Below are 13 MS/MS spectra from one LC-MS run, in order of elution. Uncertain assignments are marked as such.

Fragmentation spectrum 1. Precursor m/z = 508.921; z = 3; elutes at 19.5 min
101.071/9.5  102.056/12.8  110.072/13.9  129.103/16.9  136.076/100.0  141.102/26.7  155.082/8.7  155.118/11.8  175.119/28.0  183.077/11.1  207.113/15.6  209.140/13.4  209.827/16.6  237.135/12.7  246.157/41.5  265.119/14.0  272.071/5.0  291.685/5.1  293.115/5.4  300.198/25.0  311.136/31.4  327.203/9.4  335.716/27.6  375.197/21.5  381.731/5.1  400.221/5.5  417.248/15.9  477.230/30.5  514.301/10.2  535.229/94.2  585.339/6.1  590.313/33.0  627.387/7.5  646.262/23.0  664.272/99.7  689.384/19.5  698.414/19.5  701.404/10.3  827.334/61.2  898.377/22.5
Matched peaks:
175.12 → y1 +R
246.16 → y2 +A
375.20 → y3 +E
535.23 → y4 +C(cam)
664.27 → y5 +E
827.33 → y6 +Y
898.38 → y7 +A
514.30 → b4
627.39 → b5 +L
698.41 → b6 +A
646.26 → y5-18
265.12 → internal YE-28
293.12 → internal YE
102.06 → E immonium
136.08 → Y immonium
Proposed peptide: KK(cam)EALAYEC(cam)EAR
How sure: low
Next best: (cam)-KKEALAYEC(cam)EAR, very low; KKE(cam)ALAYEC(cam)EAR, very low
Localization is not certain.
Neutral mass: 1523.741 Da

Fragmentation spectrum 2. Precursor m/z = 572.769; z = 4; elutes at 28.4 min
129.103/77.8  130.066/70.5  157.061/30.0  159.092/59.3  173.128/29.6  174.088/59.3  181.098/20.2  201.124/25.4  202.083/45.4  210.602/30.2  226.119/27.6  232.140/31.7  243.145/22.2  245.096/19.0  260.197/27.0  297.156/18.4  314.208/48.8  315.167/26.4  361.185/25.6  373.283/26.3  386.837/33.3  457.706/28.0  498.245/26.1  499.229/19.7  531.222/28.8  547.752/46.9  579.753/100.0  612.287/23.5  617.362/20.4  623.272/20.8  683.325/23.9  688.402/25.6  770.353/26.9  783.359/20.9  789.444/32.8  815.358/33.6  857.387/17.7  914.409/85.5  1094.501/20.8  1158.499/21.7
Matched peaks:
232.14 → y2 +GR
361.19 → y3 +E
181.10 → y3^2
498.25 → y4 +H
612.29 → y5 +N
683.33 → y6 +A
770.35 → y7 +S
857.39 → y8 +S
914.41 → y9 +G
457.71 → y9^2
531.22 → y10^2 +M(ox)
1158.50 → y11 +P
579.75 → y11^2
386.84 → y11^3
623.27 → y12^2 +S
815.36 → y15^2 +PTW
202.08 → b2 +NS
315.17 → b3 +L
499.23 → y10-64^2
1094.50 → y11-64
547.75 → y11-64^2
783.36 → y15-64^2
297.16 → b3-18
174.09 → a2
173.13 → internal SL-28
201.12 → internal SL
243.15 → internal NK
245.10 → internal PM(ox)
159.09 → W immonium
Proposed peptide: NSLTNKPTWSPM(ox)GSSANHEGR selected as M+1
How sure: very high
Formula: C94H147N31O34S
Bond coverage: 14 of 20
Taxon: Clostridioides difficile
Neutral mass: 2287.047 Da (M+1 peak)

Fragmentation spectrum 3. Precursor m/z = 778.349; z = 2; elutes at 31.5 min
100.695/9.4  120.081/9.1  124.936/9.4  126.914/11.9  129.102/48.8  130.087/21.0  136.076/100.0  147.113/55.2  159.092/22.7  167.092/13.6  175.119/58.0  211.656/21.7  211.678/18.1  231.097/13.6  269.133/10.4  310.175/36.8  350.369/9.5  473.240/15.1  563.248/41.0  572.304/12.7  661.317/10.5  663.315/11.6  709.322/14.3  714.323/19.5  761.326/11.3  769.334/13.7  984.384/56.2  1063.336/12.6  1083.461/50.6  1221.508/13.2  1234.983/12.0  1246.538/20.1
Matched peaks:
147.11 → y1 +K
310.18 → y2 +Y
473.24 → y3 +Y
572.30 → y4 +V
563.25 → y8^2
663.32 → y10^2 +SL
231.10 → b2 +TE
984.38 → b8
1083.46 → b9 +V
1246.54 → b10 +Y
129.10 → y1-18
130.09 → y1-17
769.33 → precursor-18^2
136.08 → Y immonium
Proposed peptide: TESLH(cam)DEDVYYK
How sure: low
Next best: TESLHDE(cam)DVYYK, very low
Localization is not certain.
Neutral mass: 1554.683 Da

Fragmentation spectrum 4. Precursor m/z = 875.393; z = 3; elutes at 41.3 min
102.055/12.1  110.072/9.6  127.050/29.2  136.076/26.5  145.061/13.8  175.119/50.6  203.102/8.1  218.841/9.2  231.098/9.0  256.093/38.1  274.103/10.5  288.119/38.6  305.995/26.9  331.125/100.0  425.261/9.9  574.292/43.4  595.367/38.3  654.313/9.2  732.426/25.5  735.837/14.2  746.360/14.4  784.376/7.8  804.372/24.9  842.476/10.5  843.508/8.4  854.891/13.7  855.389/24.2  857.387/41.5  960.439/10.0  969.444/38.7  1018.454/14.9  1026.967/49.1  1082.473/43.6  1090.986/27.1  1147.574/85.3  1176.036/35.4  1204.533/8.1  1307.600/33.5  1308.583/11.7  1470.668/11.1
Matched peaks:
175.12 → y1 +R
425.26 → y3 +IH
595.37 → y5 +GI
732.43 → y6 +H
1147.57 → y10
574.29 → y10^2
1307.60 → y11 +C(cam)
654.31 → y11^2
1470.67 → y12 +Y
735.84 → y12^2
804.37 → y13^2 +H
854.89 → y14^2 +T
969.44 → y16^2 +TQ
1026.97 → y17^2 +D
1090.99 → y18^2 +Q
1176.04 → y20^2 +GL
145.06 → b1 +(carb)-T
274.10 → b2 +E
331.13 → b3 +G
960.44 → y16-18^2
1018.45 → y17-17^2
1082.47 → y18-17^2
256.09 → b2-18
102.06 → E immonium
110.07 → H immonium
136.08 → Y immonium
855.39 → y14^2 13C
Proposed peptide: (carb)-TEGLQDTQTHYC(cam)PGC(cam)THGIIHR
How sure: high
Formula: C108H166N36O37S2
Bond coverage: 15 of 21
Taxon: Clostridioides difficile
Neutral mass: 2623.157 Da

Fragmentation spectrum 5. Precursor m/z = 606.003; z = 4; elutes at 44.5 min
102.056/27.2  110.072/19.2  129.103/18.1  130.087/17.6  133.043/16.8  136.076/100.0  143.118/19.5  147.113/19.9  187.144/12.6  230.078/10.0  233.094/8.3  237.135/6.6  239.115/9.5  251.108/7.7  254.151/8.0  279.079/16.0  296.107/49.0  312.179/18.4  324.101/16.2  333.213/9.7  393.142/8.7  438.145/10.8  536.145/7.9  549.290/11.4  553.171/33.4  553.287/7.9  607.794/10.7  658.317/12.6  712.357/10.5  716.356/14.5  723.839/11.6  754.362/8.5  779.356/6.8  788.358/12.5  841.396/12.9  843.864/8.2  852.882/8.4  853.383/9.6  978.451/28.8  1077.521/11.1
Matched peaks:
147.11 → y1 +K
333.21 → y3 +SV
549.29 → y5 +SE
712.36 → y6 +Y
841.40 → y7 +E
978.45 → y8 +H
1077.52 → y9 +V
607.79 → y10^2 +H
658.32 → y11^2 +T
723.84 → y12^2 +M
788.36 → y13^2 +E
852.88 → y14^2 +E
324.10 → b2 +C(cam)Y
438.15 → b3 +N
553.17 → b4 +D
129.10 → y1-18
130.09 → y1-17
779.36 → y13-18^2
536.15 → b4-17
133.04 → a1
296.11 → a2
230.08 → internal ND
233.09 → internal MT
237.14 → internal HV
239.12 → internal TH
393.14 → internal YND
102.06 → E immonium
110.07 → H immonium
136.08 → Y immonium
853.38 → y14^2 13C
Proposed peptide: C(cam)YNDYEEMTHVHEYSESVK selected as M+1
How sure: very high
Formula: C103H146N26O38S2
Bond coverage: 15 of 18
Taxon: Clostridioides difficile
Neutral mass: 2419.983 Da (M+1 peak)

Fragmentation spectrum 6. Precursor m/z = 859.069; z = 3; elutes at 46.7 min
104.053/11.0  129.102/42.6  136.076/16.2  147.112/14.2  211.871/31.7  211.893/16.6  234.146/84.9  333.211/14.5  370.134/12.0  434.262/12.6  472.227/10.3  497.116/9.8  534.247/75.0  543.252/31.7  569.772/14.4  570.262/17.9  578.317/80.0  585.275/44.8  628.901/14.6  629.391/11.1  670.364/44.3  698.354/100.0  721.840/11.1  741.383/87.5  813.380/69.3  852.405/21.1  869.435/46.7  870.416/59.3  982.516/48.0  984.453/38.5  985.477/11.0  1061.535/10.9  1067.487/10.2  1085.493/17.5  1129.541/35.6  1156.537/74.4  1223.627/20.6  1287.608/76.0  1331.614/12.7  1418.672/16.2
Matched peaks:
147.11 → y1 +K
234.15 → y2 +S
333.21 → y3 +V
434.26 → y4 +T
578.32 → y6 +GS
741.38 → y7 +Y
869.44 → y8 +Q
982.52 → y9 +L
1129.54 → y10 +M(ox)
1287.61 → y12 +GT
1418.67 → y13 +M
585.28 → b5
698.35 → b6 +I
813.38 → b7 +N(deam)
870.42 → b8 +G
984.45 → b9 +N
1085.49 → b10 +T
543.25 → b10^2
1156.54 → b11 +A
129.10 → y1-18
1223.63 → y12-64
852.41 → b8-18
1067.49 → b10-18
534.25 → b10-18^2
569.77 → b11-18^2
570.26 → b11-17^2
670.36 → a6
104.05 → M immonium
136.08 → Y immonium
Proposed peptide: RENANIN(deam)GNTAMGTM(ox)LQYGSTVSK selected as M+1
How sure: high
Formula: C104H172N32O40S2
Bond coverage: 17 of 23
Taxon: Clostridioides difficile
Neutral mass: 2574.185 Da (M+1 peak)

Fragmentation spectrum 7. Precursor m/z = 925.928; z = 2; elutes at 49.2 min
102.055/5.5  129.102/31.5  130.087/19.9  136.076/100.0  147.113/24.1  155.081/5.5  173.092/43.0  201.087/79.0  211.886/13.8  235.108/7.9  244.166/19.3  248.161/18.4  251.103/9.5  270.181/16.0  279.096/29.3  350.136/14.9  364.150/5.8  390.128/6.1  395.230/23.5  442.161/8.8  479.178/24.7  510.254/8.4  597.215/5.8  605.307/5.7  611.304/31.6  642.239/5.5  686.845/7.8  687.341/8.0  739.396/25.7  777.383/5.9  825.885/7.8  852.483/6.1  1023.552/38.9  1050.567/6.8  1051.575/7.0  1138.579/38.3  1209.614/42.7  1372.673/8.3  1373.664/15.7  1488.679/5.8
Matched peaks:
147.11 → y1 +K
248.16 → y2 +T
395.23 → y3 +F
510.25 → y4 +D
611.30 → y5 +T
739.40 → y6 +K
852.48 → y7 +I
1023.55 → y9 +GN
1138.58 → y10 +N(deam)
1209.61 → y11 +A
605.31 → y11^2
1372.67 → y12 +Y
686.85 → y12^2
825.89 → y14^2 +YD
201.09 → b2 +AE
364.15 → b3 +Y
479.18 → b4 +D
642.24 → b5 +Y
129.10 → y1-18
130.09 → y1-17
173.09 → a2
235.11 → internal YA
251.10 → internal YD-28
279.10 → internal YD
350.14 → internal DYA
442.16 → internal YDY
102.06 → E immonium
136.08 → Y immonium
687.34 → y12^2 13C
Proposed peptide: AEYDYAN(deam)GNIKTDFTK
How sure: very high
Formula: C82H119N19O30
Bond coverage: 13 of 15
Taxon: Clostridioides difficile
Neutral mass: 1849.841 Da

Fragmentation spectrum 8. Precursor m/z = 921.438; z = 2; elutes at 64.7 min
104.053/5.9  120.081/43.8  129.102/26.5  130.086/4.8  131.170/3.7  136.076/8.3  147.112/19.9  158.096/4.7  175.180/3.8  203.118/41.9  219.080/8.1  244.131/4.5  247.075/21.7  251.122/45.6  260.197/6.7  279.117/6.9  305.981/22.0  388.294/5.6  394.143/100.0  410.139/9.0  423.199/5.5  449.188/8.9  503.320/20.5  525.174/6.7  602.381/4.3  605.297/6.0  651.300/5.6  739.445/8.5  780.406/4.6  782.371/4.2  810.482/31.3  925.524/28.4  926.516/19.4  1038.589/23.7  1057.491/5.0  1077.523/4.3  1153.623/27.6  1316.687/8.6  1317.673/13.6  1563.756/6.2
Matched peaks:
147.11 → y1 +K
260.20 → y2 +I
388.29 → y3 +K
503.32 → y4 +D
602.38 → y5 +V
739.45 → y6 +H
810.48 → y7 +A
925.52 → y8 +D
1038.59 → y9 +L
1153.62 → y10 +D
1316.69 → y11 +Y
279.12 → b2 +FM
394.14 → b3 +D
129.10 → y1-18
130.09 → y1-17
251.12 → a2
219.08 → internal MD-28
244.13 → internal DK
247.08 → internal MD
410.14 → internal DMY
423.20 → internal DAHV
104.05 → M immonium
120.08 → F immonium
136.08 → Y immonium
Proposed peptide: FMDMYDLDAHVDKIK selected as M+1
How sure: very high
Formula: C82H125N19O25S2
Bond coverage: 13 of 14
Taxon: Clostridioides difficile
Neutral mass: 1840.861 Da (M+1 peak)

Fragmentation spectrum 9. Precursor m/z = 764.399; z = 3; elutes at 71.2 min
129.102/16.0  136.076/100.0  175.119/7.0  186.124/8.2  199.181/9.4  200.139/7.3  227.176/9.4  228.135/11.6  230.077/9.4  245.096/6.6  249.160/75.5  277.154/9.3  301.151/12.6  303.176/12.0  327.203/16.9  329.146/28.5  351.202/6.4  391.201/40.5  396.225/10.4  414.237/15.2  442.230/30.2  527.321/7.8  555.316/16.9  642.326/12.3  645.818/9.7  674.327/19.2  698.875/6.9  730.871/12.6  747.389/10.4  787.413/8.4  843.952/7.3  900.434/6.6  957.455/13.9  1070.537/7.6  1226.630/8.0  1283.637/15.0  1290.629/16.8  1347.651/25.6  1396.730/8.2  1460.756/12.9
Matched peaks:
391.20 → y3 +PM(ox)K
303.18 → y5^2 +TL
1290.63 → y11
645.82 → y11^2
1347.65 → y12 +G
674.33 → y12^2
1460.76 → y13 +L
730.87 → y13^2
787.41 → y14^2 +I
843.95 → y15^2 +I
277.15 → b2 +LY
129.10 → y1-18
327.20 → y3-64
1226.63 → y11-64
642.33 → y12-64^2
1396.73 → y13-64
698.88 → y13-64^2
249.16 → a2
199.18 → internal II-28
227.18 → internal II
230.08 → internal N(deam)GG
245.10 → internal PM(ox)
329.15 → internal N(deam)GGV
136.08 → Y immonium
Proposed peptide: LYN(deam)GGVIILGPSEEDKTLPM(ox)K
How sure: high
Formula: C102H167N23O34S
Bond coverage: 8 of 20
Taxon: Clostridioides difficile
Neutral mass: 2290.175 Da

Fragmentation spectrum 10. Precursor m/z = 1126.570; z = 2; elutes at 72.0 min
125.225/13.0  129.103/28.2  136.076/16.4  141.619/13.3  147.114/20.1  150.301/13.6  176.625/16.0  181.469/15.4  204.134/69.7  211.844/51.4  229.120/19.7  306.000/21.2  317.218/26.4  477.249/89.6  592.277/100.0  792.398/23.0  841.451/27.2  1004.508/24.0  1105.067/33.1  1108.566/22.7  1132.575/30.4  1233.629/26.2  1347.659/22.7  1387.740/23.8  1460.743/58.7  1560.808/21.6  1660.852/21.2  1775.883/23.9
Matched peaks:
147.11 → y1 +K
204.13 → y2 +G
317.22 → y3 +I
477.25 → y4 +C(cam)
592.28 → y5 +D
792.40 → y7 +TV
841.45 → b7
1004.51 → b8 +Y
1132.58 → b9 +Q
1233.63 → b10 +T
1347.66 → b11 +N
1460.74 → b12 +L
1660.85 → b14 +TV
1775.88 → b15 +D
129.10 → y1-18
136.08 → Y immonium
Proposed peptide: (carb)-AVTLRQEYQTNLTVDC(cam)IGK
How sure: low
Neutral mass: 2251.125 Da

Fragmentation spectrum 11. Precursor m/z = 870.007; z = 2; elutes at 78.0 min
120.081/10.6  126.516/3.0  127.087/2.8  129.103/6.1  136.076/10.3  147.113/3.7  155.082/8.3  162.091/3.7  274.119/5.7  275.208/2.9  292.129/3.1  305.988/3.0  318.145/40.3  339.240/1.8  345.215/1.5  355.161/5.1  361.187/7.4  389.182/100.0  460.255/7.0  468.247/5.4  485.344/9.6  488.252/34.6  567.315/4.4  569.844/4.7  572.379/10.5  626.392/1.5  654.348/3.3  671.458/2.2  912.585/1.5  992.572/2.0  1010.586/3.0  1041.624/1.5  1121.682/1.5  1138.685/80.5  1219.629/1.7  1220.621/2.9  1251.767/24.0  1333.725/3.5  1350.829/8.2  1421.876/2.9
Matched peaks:
147.11 → y1 +K
275.21 → y2 +K
485.34 → y4 +PI
572.38 → y5 +S
912.59 → y8 +QLV
1041.62 → y9 +E
1138.69 → y10 +P
569.84 → y10^2
1251.77 → y11 +L
626.39 → y11^2
1350.83 → y12 +V
1421.88 → y13 +A
155.08 → b2 +(+26)-AG
318.15 → b3 +Y
389.18 → b4 +A
488.25 → b5 +V
129.10 → y1-18
1333.73 → b13-18
127.09 → a2
361.19 → a4
460.26 → a5
292.13 → internal GYA
339.24 → internal PIK
355.16 → internal PEQ
468.25 → internal LPEQ
567.32 → internal PEQLV
654.35 → internal PEQLVS
136.08 → Y immonium
Proposed peptide: (+26)-AGYAVLPEQLVSPIKK
How sure: high
Bond coverage: 11 of 15
Taxon: Clostridioides difficile
Neutral mass: 1737.999 Da

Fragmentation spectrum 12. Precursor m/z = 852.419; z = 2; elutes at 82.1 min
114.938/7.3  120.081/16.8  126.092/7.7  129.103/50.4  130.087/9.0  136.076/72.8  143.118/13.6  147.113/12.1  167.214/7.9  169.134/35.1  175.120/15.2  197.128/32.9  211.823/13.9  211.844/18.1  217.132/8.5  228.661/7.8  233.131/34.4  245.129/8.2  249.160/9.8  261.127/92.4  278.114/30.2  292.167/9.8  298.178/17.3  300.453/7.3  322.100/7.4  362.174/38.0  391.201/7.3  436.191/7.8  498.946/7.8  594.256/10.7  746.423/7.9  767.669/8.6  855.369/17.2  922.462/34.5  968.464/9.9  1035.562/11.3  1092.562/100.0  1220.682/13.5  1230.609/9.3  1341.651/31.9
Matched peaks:
147.11 → y1 +K
436.19 → y3 +C(cam)E
594.26 → y5 +GT
855.37 → y7 +FN
968.46 → y8 +I
1341.65 → y11 +PYL
261.13 → b2 +M(ox)L
362.17 → b3 +T
129.10 → y1-18
130.09 → y1-17
197.13 → b2-64
298.18 → b3-64
233.13 → a2
120.08 → F immonium
136.08 → Y immonium
Proposed peptide: M(ox)LTPYLIFNGTC(cam)EK selected as M+1
How sure: high
Formula: C76H119N17O23S2
Bond coverage: 7 of 13
Taxon: Clostridioides difficile
Neutral mass: 1702.823 Da (M+1 peak)

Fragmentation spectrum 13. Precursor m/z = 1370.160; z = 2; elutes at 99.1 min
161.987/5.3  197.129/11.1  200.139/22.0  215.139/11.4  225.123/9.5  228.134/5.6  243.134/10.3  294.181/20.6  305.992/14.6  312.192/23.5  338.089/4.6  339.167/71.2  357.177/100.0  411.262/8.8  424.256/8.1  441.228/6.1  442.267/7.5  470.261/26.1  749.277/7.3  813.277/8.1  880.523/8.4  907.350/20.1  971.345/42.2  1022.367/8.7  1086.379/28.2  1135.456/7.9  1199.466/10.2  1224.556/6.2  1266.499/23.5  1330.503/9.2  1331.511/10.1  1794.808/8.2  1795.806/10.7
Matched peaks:
813.28 → y7
971.35 → y9 +GT
1086.38 → y10 +D
1199.47 → y11 +I
1330.50 → y12 +M
243.13 → b2 +EL
357.18 → b3 +N
470.26 → b4 +I
880.52 → b8
749.28 → y7-64
907.35 → y9-64
1135.46 → y11-64
1266.50 → y12-64
225.12 → b2-18
339.17 → b3-18
215.14 → a2
442.27 → a4
200.14 → internal LN-28
228.13 → internal LN
294.18 → internal IPT-18
312.19 → internal IPT
411.26 → internal PTIV
1331.51 → y12 13C
Proposed peptide: ELNIPTIVSLNTIMIDGTGM(ox)C(cam)GGC(cam)R selected as M+1
How sure: high
Formula: C112H192N32O39S4
Bond coverage: 9 of 24
Taxon: Clostridioides difficile
Neutral mass: 2738.305 Da (M+1 peak)

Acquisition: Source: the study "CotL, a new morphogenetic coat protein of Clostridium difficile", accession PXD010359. The sample comes from Clostridioides difficile 630. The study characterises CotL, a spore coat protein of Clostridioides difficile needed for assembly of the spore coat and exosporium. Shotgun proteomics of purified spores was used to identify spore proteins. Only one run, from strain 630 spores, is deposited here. Experimental condition: strain: 630; material: spores; extract: total spore proteins, urea 8 M. Digest: trypsin. Fragmentation was carried out by HCD, with Q Exactive HF as the instrument.